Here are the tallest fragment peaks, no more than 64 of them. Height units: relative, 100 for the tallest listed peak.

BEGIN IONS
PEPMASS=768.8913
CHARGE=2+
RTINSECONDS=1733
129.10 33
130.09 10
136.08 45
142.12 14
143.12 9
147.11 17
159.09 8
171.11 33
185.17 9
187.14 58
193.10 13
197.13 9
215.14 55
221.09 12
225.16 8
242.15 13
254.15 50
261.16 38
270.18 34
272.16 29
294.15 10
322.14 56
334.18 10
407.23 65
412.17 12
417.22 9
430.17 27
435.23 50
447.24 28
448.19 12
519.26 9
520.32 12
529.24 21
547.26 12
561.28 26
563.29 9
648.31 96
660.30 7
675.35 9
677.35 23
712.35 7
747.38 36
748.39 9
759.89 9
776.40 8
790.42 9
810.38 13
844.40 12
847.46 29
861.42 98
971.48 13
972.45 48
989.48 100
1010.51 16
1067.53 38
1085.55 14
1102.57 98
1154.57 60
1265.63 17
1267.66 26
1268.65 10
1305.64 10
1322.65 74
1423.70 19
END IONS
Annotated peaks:
147.11 y1 +K
261.16 y2 +N
447.24 y3 +W
561.28 y4 +N
648.31 y5 +S
747.38 y6 +V
861.42 y7 +N
989.48 y8 +Q
1102.57 y9 +L
1265.63 y10 +Y
1322.65 y11 +G
1423.70 y12 +T
215.14 b2 +IT
272.16 b3 +G
435.23 b4 +Y
129.10 y1-H2O
130.09 y1-NH3
844.40 y7-NH3
971.48 y8-H2O
972.45 y8-NH3
1085.55 y9-NH3
197.13 b2-H2O
254.15 b3-H2O
417.22 b4-H2O
187.14 a2
407.23 a4
759.89 parent-H2O 2+
193.10 internal GY-CO
221.09 internal GY
242.15 internal LQ
322.14 internal TGY
334.18 internal GYL
519.26 internal YLQN
136.08 imm Y
159.09 imm W
Putative IDs:
1) ITGYLQNVSNWNK [very likely, 90%]
Elemental formula: C69H105N19O21
Monoisotopic mass: 1535.7732 Da
Precursor error: -3.4 ppm
Intensity explained: 72%
Protein: Anaerobic Ribonucleoside-triphosphate reductase (nrdD, Q6M0P2)
Organism: Methanococcus maripaludis
Order not fixed by the main ion series: none

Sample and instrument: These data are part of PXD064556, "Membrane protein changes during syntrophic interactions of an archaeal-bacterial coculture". Species listed for the study: Nitratidesulfovibrio vulgaris str. Hildenborough and Methanococcus maripaludis S2. Conditions of this sample: treatment: monoculture; material: whole cells; medium: CCMA medium, anaerobic, 37 °C; time: stationary phase. Protein digestion was performed with trypsin. The mass spectrometer used was Orbitrap Exploris 480, with HCD as the fragmentation method.